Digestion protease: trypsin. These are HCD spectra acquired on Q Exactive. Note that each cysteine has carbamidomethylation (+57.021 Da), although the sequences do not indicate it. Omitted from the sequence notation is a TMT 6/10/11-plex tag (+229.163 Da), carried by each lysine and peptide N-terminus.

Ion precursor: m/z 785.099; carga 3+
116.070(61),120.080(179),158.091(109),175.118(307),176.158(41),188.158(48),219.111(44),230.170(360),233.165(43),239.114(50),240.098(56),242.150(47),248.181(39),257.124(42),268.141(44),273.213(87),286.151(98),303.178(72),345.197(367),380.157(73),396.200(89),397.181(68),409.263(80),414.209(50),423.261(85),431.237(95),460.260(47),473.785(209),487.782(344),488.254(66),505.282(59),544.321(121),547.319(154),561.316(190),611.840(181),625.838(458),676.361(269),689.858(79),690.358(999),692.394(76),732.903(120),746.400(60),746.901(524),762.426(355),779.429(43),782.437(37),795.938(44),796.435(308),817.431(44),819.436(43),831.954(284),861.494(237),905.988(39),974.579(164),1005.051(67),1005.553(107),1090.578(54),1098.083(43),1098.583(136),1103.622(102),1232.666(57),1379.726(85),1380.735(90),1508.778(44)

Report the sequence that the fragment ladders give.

With a charge of 3+, the precursor at m/z 785.099 amounts to 2352.275 Da as a neutral molecule.

The y ions, taken from the C-terminus, build up from water plus a proton (19.018):
y1 175.118: +156.100 = R
y2 303.178: +128.060 = Q
y3 431.237: +128.059 = Q
y4 544.321: +113.084 = L/I
y6 762.426: +218.105 = a gap that may be A + F (this step gives no order)
y7 861.494: +99.068 = V
y8 974.579: +113.085 = L/I
y9 1103.622: +129.043 = E
y10 1232.666: +129.044 = E
y12 1508.778: +276.112 = a gap that may be E + F (this step gives no order)
Delta (MH+ - last y): 844.50 = an unread stretch

Start at 1.007 (a proton) and follow the b series from the N-terminus:
b1 345.197: +344.190 = D with the terminal +229.16
b2 488.254: +143.057 = E(+14.02)

b 488.254 plus y 1508.778 differs from the neutral mass plus two protons by 357.26 = K(+229.16)

Partial sequence: DE[Methyl]K{276.112}EELV{218.105}LQQR. Each L may be isoleucine.

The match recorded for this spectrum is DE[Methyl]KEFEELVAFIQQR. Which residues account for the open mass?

- EF: calculated 276.111, observed 276.112
- AF: calculated 218.106, observed 218.105
Its calculated mass is 2352.273 Da, and the precursor gives 2352.275.

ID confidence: 90%
Peak identities: 120.080 (imm F), 158.091 (y1-NH3), 175.118 (y1), 219.111 (int AF), 230.170 (cleaved tag), 242.150 (int IQ), 257.124 (int QQ), 286.151 (y2-NH3), 303.178 (y2), 345.197 (b1), 414.209 (y3-NH3), 423.261 (b3^2), 431.237 (y3), 460.260 (a2), 487.782 (b4^2), 488.254 (b2), 544.321 (y4), 561.316 (b5^2), 625.838 (b6^2), 690.358 (b7^2), 746.901 (b8^2), 762.426 (y6), 779.429 (precursor-NH3^3), 796.435 (b9^2), 831.954 (b10^2), 861.494 (y7), 974.579 (y8), 1005.051 (y14^2), 1005.553 (y14^2 iso1), 1103.622 (y9), 1232.666 (y10), 1508.778 (y12)